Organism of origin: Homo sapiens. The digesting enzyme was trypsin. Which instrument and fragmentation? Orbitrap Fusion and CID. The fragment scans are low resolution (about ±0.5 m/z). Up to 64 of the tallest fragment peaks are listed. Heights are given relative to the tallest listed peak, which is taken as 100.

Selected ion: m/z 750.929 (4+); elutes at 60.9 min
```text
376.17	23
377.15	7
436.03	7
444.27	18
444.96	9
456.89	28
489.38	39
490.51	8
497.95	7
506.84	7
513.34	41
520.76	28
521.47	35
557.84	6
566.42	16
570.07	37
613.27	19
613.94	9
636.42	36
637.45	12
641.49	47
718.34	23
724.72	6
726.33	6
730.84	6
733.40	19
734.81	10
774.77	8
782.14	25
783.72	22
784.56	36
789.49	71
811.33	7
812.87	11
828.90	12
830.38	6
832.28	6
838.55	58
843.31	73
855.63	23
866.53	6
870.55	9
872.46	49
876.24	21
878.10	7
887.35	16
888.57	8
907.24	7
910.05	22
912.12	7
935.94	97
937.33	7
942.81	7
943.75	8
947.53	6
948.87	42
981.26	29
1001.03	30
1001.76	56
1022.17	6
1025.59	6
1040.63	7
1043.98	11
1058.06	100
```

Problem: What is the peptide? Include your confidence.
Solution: [+229.1629]-NLILK[+229.1629]PGGSLDGMDMLHNFLK[+229.1629] (prob. 99%)

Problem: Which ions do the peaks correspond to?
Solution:
376.17 y(1)
377.15 y(1) isotope
444.27 y(5)++
489.38 y(2)
490.51 y(2) isotope
520.76 b(5)++
566.42 y(7)++
636.42 y(3)
637.45 y(3) isotope
726.33 b(10)++
733.40 y(4)-NH3
812.87 b(12)++
870.55 y(5)-NH3
878.10 b(13)++
887.35 y(5)
935.94 b(14)++
981.26 y(16)++
1001.03 b(15)++
1040.63 b(5)
1058.06 b(16)++

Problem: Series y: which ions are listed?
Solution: y1, y2, y3, y5, y7 and y16.

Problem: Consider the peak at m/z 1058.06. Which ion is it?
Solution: Peak m/z 1058.06 -> b(16)++: the first 16 residues (NLILKPGGSLDGMDML), charge 2+.

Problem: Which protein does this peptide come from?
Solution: Neurolysin, mitochondrial (NLN, Q9BYT8), residues 667 to 687.